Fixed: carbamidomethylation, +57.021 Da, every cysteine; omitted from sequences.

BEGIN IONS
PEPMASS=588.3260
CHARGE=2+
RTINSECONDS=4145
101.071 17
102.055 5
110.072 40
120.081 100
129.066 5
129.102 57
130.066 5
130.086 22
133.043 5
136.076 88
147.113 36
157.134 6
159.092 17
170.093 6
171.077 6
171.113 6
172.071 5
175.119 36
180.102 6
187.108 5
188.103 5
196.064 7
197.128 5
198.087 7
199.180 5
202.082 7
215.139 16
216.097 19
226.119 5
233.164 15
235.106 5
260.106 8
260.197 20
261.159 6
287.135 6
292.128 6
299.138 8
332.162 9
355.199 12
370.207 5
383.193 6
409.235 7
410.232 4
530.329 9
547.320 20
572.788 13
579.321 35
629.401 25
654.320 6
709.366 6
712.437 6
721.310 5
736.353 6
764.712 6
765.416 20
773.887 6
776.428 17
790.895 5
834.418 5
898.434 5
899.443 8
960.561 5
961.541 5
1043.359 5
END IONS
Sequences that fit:
1. QSALM[+15.9949]VNGVLK	0.99
Chemical formula: C50H90N14O16S
Calculated monoisotopic mass: 1174.6380 Da
Precursor mass error: -0.5 ppm
Backbone bonds with an ion: 7 of 10
Peak assignments: 101.071 [a1], 129.102 [y1-H2O], 130.086 [y1-NH3], 147.113 [y1], 188.103 [a2], 198.087 [b2-H2O], 216.097 [b2], 260.197 [y2], 287.135 [b3], 332.162 [internal ALM[+15.9949]], 370.207 [internal VNGV], 383.193 [b4-NH3], 530.329 [y5], 579.321 [p-H2O^2+], 629.401 [y6], 712.437 [y7-CH4SO], 776.428 [y7], 960.561 [y9]

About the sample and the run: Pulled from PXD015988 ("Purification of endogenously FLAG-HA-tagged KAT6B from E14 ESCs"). Organism of origin: Mus musculus. Sample details: strain: E14 embryonic stem cells; material: nuclear extract; genotype: endogenous N-terminal FLAG-HA-tagged Kat6b; treatment: FLAG affinity purification, bait KAT6B; extract: anti-FLAG pull-down eluate, in-gel trypsin digest. The digesting enzyme was trypsin. Instrument used: Orbitrap Fusion Lumos. Fragmentation used: HCD.